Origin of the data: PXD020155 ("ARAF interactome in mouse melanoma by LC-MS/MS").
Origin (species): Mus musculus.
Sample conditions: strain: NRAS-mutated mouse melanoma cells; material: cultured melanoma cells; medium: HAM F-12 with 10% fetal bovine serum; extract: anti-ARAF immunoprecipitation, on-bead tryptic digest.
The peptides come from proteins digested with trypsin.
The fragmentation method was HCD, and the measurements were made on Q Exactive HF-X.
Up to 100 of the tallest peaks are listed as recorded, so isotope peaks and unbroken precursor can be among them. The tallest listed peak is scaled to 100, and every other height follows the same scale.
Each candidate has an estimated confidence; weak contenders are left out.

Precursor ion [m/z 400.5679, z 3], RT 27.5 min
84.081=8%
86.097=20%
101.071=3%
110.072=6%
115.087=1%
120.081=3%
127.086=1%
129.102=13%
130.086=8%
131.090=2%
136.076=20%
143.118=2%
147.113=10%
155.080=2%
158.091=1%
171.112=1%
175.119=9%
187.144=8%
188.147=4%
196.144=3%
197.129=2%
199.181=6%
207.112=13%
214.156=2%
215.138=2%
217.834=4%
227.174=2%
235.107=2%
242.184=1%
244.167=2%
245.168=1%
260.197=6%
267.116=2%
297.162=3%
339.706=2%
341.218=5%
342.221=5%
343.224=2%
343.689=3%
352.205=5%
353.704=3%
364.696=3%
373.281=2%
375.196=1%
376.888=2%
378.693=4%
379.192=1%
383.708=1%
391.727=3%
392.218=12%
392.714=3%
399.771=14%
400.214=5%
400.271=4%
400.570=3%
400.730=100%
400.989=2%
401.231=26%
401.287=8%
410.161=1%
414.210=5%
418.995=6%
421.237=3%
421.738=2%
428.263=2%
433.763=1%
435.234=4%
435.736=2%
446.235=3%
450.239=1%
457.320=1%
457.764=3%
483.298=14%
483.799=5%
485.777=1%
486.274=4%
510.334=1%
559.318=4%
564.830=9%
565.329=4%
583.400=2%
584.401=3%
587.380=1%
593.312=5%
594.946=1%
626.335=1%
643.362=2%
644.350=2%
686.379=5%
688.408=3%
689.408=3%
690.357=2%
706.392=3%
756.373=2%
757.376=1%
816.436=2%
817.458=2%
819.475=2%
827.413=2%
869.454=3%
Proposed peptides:
#1 AYVRAEHLLK 99%
Formula: C55H90N16O14 | Theoretical neutral mass: 1198.6822 Da | Precursor error: -0.3 ppm | Intensity explained: 32% | Bond coverage: 7 of 9 | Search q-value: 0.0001 | Protein's organism: Mus musculus | Neutral mass: 1198.682 Da | Order taken from the database: R4-E6
Peak labels: 147.113: y1, 260.197: y2, 373.281: y3, 187.144: y3^2, 510.334: y4, 433.763: y7^2, 483.298: y8^2, 564.830: y9^2, 376.888: y9^3, 235.107: b2, 690.357: b6, 827.413: b7, 414.210: b7^2, 129.102: y1-18, 130.086: y1-17, 242.184: y2-18, 207.112: a2, 400.570: prec^3, 84.081: K-17 immonium, 86.097: L/I immonium, 110.072: H immonium, 136.076: Y immonium, 131.090: y1-17 isotope, 483.799: y8^2 isotope, 565.329: y9^2 isotope